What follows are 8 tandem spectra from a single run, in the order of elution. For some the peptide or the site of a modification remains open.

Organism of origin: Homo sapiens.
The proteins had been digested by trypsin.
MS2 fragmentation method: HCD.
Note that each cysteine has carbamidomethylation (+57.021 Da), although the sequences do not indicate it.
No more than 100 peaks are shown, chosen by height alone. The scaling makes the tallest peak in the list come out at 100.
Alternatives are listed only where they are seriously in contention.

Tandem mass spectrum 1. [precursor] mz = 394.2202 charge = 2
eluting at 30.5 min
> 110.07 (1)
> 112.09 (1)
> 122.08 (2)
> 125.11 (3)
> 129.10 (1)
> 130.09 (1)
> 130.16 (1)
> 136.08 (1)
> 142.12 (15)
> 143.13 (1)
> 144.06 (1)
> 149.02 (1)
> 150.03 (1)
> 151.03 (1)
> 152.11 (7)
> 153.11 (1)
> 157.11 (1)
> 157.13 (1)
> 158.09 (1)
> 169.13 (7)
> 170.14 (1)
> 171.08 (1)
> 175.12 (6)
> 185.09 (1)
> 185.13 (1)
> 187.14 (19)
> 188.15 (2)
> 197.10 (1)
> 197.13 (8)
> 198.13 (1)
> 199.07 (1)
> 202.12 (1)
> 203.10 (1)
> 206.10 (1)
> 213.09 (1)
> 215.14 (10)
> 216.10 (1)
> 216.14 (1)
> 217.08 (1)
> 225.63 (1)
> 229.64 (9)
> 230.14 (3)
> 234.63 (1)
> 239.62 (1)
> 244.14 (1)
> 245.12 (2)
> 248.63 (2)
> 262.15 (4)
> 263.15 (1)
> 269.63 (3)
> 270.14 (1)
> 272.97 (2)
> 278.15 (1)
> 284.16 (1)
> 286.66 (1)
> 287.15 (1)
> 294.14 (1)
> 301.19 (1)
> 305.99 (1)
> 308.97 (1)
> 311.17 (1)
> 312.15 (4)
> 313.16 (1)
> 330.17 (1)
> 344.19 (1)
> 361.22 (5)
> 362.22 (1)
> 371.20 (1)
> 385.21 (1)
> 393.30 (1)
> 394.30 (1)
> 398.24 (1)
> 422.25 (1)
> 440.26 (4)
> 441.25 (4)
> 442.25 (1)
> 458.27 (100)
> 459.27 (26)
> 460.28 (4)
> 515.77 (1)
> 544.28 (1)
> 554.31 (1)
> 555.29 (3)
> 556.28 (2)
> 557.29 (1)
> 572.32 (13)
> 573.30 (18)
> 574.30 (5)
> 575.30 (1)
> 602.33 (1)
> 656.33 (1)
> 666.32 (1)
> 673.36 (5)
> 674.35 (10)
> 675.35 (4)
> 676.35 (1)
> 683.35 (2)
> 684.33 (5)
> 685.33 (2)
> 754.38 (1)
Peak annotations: 112.09 imm R-NH3, 157.11 y1-H2O, 158.09 y1-NH3, 175.12 y1, 185.09 internal N(+0.98)P-CO, 187.14 a2, 188.15 a2+i, 197.13 b2-H2O, 198.13 b2-H2O+i, 199.07 internal TN(+0.98)-H2O, 213.09 internal N(+0.98)P, 215.14 b2, 216.14 b2+i, 217.08 internal TN(+0.98), 229.64 y4(2+), 230.14 y4(2+)+i, 244.14 y2-H2O, 245.12 y2-NH3, 262.15 y2, 263.15 y2+i, 278.15 y5-H2O(2+), 284.16 internal PVS, 287.15 y5(2+), 312.15 b3-H2O, 313.16 b3-H2O+i, 330.17 b3, 344.19 y3-NH3, 361.22 y3, 362.22 y3+i, 385.21 parent-H2O(2+), 440.26 y4-H2O, 441.25 y4-NH3, 442.25 y4-NH3+i, 458.27 y4, 459.27 y4+i, 460.28 y4+2i, 555.29 y5-H2O, 573.30 y5, 574.30 y5+i, 656.33 y6-H2O, 674.35 y6, 675.35 y6+i, 676.35 y6+2i
ID: LTN(+0.98)PVSR
Confidence in the match: confident, 99%
Alternatives: none close
Mods: deamidation on N3; Protein match: Suppressor of cytokine signaling 6 (SOCS6, O14544); Location: 487-493

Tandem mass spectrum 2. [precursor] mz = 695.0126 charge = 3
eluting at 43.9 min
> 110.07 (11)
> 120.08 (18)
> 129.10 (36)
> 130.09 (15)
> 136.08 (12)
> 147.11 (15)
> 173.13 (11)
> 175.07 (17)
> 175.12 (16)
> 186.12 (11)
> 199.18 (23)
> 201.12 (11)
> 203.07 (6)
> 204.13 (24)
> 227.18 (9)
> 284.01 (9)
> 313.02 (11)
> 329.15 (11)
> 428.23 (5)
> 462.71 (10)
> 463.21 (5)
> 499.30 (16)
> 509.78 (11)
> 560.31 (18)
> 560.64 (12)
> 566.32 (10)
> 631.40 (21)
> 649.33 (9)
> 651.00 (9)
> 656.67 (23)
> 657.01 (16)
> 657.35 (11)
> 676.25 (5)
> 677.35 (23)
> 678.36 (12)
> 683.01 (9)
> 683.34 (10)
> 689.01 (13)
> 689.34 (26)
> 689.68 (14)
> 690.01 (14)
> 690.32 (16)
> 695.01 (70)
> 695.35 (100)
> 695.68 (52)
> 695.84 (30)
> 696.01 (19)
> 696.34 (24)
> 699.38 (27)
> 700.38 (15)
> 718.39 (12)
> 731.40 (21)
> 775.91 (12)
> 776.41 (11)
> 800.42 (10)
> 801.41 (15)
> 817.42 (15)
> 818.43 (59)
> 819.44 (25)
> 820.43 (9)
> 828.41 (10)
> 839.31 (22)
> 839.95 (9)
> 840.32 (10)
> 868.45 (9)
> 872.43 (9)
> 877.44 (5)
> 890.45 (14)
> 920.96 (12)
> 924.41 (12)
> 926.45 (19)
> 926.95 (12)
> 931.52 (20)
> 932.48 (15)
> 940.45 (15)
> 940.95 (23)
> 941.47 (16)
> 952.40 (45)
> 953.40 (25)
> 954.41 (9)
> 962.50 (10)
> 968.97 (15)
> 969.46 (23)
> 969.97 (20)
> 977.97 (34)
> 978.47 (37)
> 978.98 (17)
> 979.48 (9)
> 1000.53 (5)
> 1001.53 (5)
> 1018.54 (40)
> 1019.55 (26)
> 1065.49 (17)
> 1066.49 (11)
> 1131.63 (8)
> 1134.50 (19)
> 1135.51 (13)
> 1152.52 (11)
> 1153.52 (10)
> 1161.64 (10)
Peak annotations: 110.07 imm H, 120.08 imm F, 129.10 y1-H2O, 130.09 y1-NH3, 136.08 imm Y, 147.11 y1, 173.13 internal LS-CO, 175.07 a2, 186.12 y2-H2O, 199.18 internal LL-CO, 201.12 internal LS, 203.07 b2, 204.13 y2, 227.18 internal LL, 428.23 y4, 509.78 y9(2+), 566.32 y10(2+), 656.67 y17(3+), 657.01 y17(3+)+i, 676.25 b6, 689.01 parent-H2O(3+), 689.34 parent-NH3(3+), 689.68 parent-NH3(3+)+i, 690.01 parent-NH3(3+)+2i, 695.01 parent(3+), 695.35 parent(3+)+i, 695.68 parent(3+)+2i, 731.40 y6, 800.42 y7-H2O, 801.41 y7-NH3, 818.43 y7, 819.44 y7+i, 828.41 b14(2+), 839.31 b7, 839.95 y14(2+), 840.32 b7+i, 924.41 a8, 931.52 y8, 932.48 y16-NH3(2+), 940.45 b16(2+), 940.95 b16(2+)+i, 952.40 b8, 953.40 b8+i, 968.97 b17(2+), 1000.53 y9-H2O, 1001.53 y9-H2O+i, 1018.54 y9, 1019.55 y9+i, 1065.49 b9, 1066.49 b9+i, 1131.63 y10, 1134.50 b10-H2O, 1135.51 b10-H2O+i, 1152.52 b10, 1153.52 b10+i
ID: DSSDDRYLLSLSFRSHGK
Confidence in the match: confident, 99%
Alternatives: none close
Mods: none; Protein match: Suppressor of cytokine signaling 6 (SOCS6, O14544); Location: 410-427

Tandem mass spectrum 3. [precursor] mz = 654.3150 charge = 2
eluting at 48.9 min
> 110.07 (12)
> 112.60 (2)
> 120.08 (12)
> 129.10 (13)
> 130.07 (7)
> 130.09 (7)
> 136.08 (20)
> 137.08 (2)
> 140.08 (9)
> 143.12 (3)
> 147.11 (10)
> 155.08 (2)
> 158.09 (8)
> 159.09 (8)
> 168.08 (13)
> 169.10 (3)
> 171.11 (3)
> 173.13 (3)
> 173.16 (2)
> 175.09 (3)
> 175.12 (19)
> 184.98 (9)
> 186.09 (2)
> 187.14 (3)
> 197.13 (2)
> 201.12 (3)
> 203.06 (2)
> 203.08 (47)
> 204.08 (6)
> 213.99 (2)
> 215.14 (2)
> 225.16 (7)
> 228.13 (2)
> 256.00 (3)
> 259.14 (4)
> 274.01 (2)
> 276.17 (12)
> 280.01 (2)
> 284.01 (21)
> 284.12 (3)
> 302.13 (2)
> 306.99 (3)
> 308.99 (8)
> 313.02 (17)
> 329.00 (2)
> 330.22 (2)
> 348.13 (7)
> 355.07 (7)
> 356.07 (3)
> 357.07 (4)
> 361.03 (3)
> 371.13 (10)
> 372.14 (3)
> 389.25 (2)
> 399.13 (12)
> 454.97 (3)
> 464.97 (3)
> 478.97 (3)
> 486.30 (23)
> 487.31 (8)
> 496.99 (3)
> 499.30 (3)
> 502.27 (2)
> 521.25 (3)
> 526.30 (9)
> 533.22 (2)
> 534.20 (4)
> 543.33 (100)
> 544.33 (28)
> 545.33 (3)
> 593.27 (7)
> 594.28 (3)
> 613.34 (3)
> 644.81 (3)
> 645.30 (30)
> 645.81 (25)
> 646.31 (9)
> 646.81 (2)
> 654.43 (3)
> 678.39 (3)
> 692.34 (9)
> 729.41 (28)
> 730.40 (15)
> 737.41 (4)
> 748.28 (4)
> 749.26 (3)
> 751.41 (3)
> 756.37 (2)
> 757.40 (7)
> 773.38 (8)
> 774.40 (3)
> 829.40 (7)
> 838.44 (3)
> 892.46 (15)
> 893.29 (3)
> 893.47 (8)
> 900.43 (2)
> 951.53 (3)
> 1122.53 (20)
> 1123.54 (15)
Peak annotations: 136.08 imm Y, 137.08 imm Y+i, 155.08 internal GP, 158.09 y1-NH3, 159.09 imm W, 175.12 y1, 187.14 internal IT-CO, 197.13 internal IT-H2O, 215.14 internal IT, 259.14 y2-NH3, 276.17 y2, 389.25 y3, 399.13 b3-NH3, 486.30 y4, 487.31 y4+i, 526.30 y5-NH3, 543.33 y5, 544.33 y5+i, 545.33 y5+2i, 645.30 parent-H2O(2+), 645.81 parent-H2O(2+)+i, 646.31 parent-H2O(2+)+2i, 646.81 parent-H2O(2+)+3i, 729.41 y6, 748.28 b5-NH3, 892.46 y7, 893.47 y7+i
ID: (+43.01)-Q(+0.98)GWYWGPITR
Confidence in the match: fairly confident, 95%
Alternatives: none close
Mods: carbamylation on the N-terminus and deamidation on Q1; Protein match: Suppressor of cytokine signaling 6 (SOCS6, O14544); Location: 382-391

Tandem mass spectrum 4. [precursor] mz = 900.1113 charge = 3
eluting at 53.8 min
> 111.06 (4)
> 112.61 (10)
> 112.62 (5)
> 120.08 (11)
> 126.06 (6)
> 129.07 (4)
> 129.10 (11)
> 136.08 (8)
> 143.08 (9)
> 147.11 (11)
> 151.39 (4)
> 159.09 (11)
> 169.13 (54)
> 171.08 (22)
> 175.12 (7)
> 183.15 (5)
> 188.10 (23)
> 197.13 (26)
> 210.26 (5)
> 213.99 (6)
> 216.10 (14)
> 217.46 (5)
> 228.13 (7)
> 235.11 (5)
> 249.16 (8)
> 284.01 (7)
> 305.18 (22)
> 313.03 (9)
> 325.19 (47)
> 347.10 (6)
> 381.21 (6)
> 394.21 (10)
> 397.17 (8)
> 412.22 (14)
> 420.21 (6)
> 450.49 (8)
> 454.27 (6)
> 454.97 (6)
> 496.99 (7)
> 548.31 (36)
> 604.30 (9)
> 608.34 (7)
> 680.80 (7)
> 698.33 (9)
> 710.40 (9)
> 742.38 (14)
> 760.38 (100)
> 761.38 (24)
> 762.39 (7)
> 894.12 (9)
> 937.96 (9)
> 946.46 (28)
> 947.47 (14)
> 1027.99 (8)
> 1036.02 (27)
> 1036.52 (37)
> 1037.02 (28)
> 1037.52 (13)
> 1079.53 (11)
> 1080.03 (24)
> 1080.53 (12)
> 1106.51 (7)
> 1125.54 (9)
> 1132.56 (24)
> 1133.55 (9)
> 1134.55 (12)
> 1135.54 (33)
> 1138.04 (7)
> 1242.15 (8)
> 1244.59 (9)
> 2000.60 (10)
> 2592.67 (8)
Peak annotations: 129.10 y1-H2O, 147.11 y1, 159.09 imm W, 169.13 internal PV-CO, 188.10 a2, 197.13 internal PV, 216.10 b2, 228.13 internal VQ, 305.18 y3, 325.19 internal PVQ, 394.21 b4-H2O, 412.22 b4, 420.21 y4, 548.31 y5, 608.34 internal PVQSPV, 742.38 y7-H2O, 760.38 y7, 761.38 y7+i, 762.39 y7+2i, 894.12 parent-NH3(3+), 937.96 y16(2+), 946.46 y8, 947.47 y8+i, 1036.02 y18(2+), 1036.52 y18(2+)+i, 1037.02 y18(2+)+2i, 1037.52 y18(2+)+3i, 1079.53 y19(2+), 1080.03 y19(2+)+i, 1080.53 y19(2+)+2i, 1132.56 y9, 1134.55 y20-H2O(2+)
ID: NTPVQSPVSLGEDLQWWPDKDGTK with an M+1 precursor
Confidence in the match: fairly confident, 90%
Alternatives: none close
Mods: none; Protein match: E3 ubiquitin-protein ligase UBR5 (UBR5, O95071); Location: 347-370

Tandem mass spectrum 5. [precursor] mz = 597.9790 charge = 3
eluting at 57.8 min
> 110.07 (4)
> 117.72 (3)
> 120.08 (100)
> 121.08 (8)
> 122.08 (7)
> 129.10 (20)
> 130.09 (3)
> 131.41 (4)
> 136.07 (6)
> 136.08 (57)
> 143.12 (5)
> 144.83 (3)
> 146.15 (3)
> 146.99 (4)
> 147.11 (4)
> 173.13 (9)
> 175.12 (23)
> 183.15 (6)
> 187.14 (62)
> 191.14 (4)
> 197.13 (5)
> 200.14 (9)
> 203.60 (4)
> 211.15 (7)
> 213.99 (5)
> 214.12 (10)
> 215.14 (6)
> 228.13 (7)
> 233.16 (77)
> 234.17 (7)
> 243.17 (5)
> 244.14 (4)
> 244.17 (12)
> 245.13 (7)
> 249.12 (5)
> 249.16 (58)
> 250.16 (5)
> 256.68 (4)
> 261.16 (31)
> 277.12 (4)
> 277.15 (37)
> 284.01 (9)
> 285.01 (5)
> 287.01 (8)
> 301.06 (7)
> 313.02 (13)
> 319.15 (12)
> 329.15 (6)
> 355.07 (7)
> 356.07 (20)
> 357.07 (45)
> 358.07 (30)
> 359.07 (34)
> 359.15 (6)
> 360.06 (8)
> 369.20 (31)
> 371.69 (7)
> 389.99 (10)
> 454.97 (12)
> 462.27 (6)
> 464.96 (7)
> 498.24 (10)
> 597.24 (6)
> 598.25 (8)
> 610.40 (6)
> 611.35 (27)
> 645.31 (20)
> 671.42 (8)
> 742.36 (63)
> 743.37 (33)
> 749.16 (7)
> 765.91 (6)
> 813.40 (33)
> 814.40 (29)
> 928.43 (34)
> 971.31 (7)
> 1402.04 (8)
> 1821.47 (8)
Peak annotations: 110.07 imm H, 120.08 imm F, 121.08 imm F+i, 136.08 imm Y, 175.12 y1, 200.14 internal NL-CO, 214.12 internal VN, 228.13 internal NL, 233.16 a2, 234.17 a2+i, 245.13 internal PF, 249.16 internal LY-CO, 250.16 internal LY-CO+i, 261.16 b2, 277.15 internal LY, 369.20 y3, 371.69 y6(2+), 498.24 y4, 645.31 y5, 742.36 y6, 743.37 y6+i, 813.40 y7, 814.40 y7+i, 928.43 y8
ID: FLYIVNLDAPFEGHR with an M+1 precursor
Confidence in the match: fairly confident, 85%
Alternatives: none close
Mods: none; Protein match: GATOR2 complex protein WDR59 (WDR59, Q6PJI9); Location: 38-52

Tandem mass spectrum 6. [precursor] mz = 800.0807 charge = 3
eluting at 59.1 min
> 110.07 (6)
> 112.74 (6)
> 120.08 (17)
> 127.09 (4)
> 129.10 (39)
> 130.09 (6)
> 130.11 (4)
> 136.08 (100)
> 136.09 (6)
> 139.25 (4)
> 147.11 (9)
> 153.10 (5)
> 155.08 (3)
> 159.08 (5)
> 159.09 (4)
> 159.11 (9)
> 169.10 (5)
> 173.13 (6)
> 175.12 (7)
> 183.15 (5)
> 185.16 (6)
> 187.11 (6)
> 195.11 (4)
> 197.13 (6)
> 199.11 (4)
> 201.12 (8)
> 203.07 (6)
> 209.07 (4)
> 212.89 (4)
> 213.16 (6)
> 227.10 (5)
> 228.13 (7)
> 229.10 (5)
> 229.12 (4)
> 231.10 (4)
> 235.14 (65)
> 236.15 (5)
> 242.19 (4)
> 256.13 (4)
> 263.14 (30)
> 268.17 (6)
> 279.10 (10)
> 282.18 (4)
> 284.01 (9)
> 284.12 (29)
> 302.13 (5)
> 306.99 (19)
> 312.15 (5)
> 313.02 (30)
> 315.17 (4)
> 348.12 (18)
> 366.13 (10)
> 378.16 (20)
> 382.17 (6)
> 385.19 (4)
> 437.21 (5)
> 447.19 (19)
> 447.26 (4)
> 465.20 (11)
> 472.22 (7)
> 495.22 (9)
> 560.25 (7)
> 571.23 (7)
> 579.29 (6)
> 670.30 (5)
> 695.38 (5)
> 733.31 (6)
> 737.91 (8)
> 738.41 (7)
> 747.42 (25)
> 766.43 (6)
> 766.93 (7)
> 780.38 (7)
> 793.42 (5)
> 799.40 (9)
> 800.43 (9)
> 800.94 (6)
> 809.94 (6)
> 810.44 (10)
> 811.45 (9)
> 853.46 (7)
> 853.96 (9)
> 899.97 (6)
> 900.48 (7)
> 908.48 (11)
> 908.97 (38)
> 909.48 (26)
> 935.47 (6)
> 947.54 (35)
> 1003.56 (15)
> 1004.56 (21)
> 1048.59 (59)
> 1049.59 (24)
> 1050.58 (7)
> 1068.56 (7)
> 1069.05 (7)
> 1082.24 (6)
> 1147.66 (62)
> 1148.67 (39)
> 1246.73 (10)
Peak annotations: 127.09 internal GP-CO, 129.10 y1-H2O, 130.09 y1-NH3, 130.11 y1-H2O+i, 136.08 imm Y, 147.11 y1, 155.08 internal GP, 159.11 internal SV-CO, 169.10 internal SV-H2O, 173.13 internal VT-CO, 187.11 internal SV, 201.12 internal VT, 203.07 internal DS, 228.13 internal VQ, 229.10 internal PM, 231.10 internal TE, 235.14 a2, 236.15 a2+i, 263.14 b2, 279.10 internal YD, 284.12 internal DSV-H2O, 302.13 internal DSV, 348.12 internal YDS-H2O, 366.13 internal YDS, 378.16 b3, 385.19 internal GPMV, 447.19 b4-H2O, 465.20 b4, 737.91 y13(2+), 738.41 y13(2+)+i, 747.42 y6, 766.43 y14(2+), 766.93 y14(2+)+i, 809.94 y15(2+), 810.44 y15(2+)+i, 853.46 y16(2+), 853.96 y16(2+)+i, 908.48 y17-H2O(2+), 908.97 y17-NH3(2+), 909.48 y17-NH3(2+)+i, 947.54 y8, 1048.59 y9, 1049.59 y9+i, 1147.66 y10, 1246.73 y11
ID: VYDSVQSSGPMVVTSLTEELKK with an M+1 precursor
Confidence in the match: fairly confident, 90%
Alternatives: none close
Mods: none; Protein match: Suppressor of cytokine signaling 6 (SOCS6, O14544); Location: 357-378

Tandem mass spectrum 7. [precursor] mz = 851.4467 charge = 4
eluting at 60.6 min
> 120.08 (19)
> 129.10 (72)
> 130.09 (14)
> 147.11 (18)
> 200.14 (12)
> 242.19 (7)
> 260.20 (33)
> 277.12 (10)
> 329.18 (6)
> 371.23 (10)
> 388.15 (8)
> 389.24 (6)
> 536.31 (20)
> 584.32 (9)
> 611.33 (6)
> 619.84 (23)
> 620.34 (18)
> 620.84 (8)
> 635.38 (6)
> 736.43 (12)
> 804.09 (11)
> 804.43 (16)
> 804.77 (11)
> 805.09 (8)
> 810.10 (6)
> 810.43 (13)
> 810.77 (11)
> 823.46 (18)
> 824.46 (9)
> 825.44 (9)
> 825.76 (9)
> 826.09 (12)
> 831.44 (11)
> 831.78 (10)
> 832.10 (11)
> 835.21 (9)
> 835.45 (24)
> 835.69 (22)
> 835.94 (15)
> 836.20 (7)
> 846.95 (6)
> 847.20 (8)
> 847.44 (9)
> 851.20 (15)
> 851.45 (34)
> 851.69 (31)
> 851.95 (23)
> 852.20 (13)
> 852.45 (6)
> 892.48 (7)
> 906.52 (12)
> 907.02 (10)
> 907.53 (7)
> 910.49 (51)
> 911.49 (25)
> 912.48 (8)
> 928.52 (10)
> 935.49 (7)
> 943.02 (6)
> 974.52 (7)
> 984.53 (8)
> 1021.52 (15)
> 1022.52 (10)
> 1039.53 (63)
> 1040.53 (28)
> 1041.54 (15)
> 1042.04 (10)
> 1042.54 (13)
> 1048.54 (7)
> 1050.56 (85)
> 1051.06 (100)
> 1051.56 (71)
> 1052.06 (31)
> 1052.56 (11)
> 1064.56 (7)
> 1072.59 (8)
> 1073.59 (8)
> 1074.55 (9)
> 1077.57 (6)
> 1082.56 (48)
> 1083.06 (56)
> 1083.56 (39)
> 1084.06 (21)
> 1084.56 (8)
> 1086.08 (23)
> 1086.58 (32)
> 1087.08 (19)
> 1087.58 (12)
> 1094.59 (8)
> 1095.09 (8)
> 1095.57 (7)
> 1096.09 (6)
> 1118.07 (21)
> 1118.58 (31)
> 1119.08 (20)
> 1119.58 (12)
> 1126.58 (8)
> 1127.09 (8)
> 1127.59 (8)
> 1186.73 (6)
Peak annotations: 120.08 imm F, 129.10 y1-H2O, 130.09 y1-NH3, 147.11 y1, 200.14 internal AK, 242.19 y2-H2O, 260.20 y2, 277.12 internal FE, 329.18 internal AKE, 371.23 y3-H2O, 389.24 y3, 536.31 y4, 584.32 y10(2+), 619.84 y11(2+), 620.34 y11(2+)+i, 620.84 y11(2+)+2i, 635.38 y5, 736.43 y6, 823.46 y7, 824.46 y7+i, 835.45 parent-CH4SO(4+), 835.69 parent-CH4SO(4+)+i, 835.94 parent-CH4SO(4+)+2i, 836.20 parent-CH4SO(4+)+3i, 846.95 parent-H2O(4+), 847.20 parent-H2O(4+)+i, 851.45 parent(4+), 851.69 parent(4+)+i, 851.95 parent(4+)+2i, 852.20 parent(4+)+3i, 892.48 y8-H2O, 910.49 y8, 911.49 y8+i, 1021.52 y9-H2O, 1022.52 y9-H2O+i, 1039.53 y9, 1040.53 y9+i, 1041.54 y9+2i, 1042.54 y9+3i, 1074.55 b17-NH3(2+)
ID: (+43.01)-MDVFLM(+15.99)IRRHKTTIFTDAKESSTVFELK
Confidence in the match: tentative, 45%
Alternatives: (+43.01)-M(+15.99)DVFLMIRRHKTTIFTDAKESSTVFELK [tentative, 40%]
Protein match: Elongin-B (ELOB, Q15370); Location: 1-28

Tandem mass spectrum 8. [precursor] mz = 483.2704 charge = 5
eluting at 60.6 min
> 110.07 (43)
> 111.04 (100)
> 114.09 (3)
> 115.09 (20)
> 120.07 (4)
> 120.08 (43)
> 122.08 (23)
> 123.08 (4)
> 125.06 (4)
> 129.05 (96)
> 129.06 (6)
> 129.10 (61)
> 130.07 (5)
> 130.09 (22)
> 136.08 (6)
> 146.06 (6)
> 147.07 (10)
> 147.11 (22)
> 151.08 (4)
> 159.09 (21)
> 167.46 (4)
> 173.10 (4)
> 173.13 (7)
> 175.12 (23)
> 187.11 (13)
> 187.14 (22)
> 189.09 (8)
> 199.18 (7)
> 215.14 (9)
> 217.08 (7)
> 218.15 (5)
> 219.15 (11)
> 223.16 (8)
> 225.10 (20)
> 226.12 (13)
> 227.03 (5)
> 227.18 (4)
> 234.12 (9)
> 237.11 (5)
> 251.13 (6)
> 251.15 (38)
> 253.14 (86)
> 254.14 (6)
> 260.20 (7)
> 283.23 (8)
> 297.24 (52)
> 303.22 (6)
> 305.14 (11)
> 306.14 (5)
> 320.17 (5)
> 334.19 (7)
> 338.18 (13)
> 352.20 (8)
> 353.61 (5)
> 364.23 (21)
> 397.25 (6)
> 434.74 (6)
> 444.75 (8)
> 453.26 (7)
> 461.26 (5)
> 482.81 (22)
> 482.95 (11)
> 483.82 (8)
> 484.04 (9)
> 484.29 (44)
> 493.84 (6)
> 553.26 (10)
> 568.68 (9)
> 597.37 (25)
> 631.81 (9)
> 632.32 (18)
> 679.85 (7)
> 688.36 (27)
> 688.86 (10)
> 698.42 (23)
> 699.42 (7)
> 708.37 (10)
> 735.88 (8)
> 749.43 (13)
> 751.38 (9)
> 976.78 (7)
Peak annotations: 110.07 imm H, 129.10 y1-H2O, 130.09 y1-NH3, 147.11 y1, 159.09 imm W, 187.14 a2, 215.14 b2, 260.20 y2, 320.17 internal LSH-H2O, 334.19 b3-H2O, 338.18 internal LSH, 352.20 b3, 364.23 internal LHL, 397.25 y3, 453.26 y8-H2O(2+), 597.37 y5, 631.81 b11(2+), 632.32 b11(2+)+i, 679.85 b12-NH3(2+), 688.36 b12(2+), 688.86 b12(2+)+i, 698.42 y6, 735.88 b13-H2O(2+)
ID: TLHTTASNWLHLIPQTLSHLK with an M+1 precursor
Confidence in the match: fairly confident, 90%
Alternatives: none close
Mods: none; Protein match: Cytoplasmic dynein 1 heavy chain 1 (DYNC1H1, Q14204); Location: 4379-4399